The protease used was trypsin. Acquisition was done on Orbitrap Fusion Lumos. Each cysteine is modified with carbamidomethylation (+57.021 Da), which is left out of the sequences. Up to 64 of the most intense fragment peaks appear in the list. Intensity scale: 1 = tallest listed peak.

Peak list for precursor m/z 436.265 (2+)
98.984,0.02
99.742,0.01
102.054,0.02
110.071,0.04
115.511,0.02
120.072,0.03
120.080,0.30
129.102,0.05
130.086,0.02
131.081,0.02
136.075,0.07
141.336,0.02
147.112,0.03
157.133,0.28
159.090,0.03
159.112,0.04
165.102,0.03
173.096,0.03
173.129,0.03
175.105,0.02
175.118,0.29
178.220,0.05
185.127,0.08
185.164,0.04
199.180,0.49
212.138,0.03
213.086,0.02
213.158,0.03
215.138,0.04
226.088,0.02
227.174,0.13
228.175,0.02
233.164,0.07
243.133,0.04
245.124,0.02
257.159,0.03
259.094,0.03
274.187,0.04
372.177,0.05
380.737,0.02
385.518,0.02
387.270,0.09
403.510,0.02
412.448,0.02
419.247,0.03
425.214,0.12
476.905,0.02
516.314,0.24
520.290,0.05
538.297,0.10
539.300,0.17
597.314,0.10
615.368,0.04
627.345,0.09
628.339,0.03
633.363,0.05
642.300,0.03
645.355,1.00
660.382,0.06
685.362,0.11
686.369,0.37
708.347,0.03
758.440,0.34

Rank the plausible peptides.
  LLEELVR: near certain, 99%

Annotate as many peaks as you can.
{"y5": 645.355, "a2": 199.180, "y6": 758.440, "y1": 175.118, "y4": 516.314, "b2": 227.174, "y3": 387.270, "y5-18": 627.345, "int LEE": 372.177, "y2": 274.187, "int LV-28": 185.164, "int LE": 243.133, "int LE-28": 215.138, "int EE": 259.094, "y2-17": 257.159, "int LV": 213.158, "immonium E": 102.054}

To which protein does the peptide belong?
Mitogen-activated protein kinase kinase kinase 5 (MAP3K5, Q99683), residues 1255 to 1261.

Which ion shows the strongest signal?
The ion at m/z 645.355 is y5, corresponding to the last 5 residues (EELVR), charge 1+.

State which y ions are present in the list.
y1, y2, y3, y4, y5 and y6.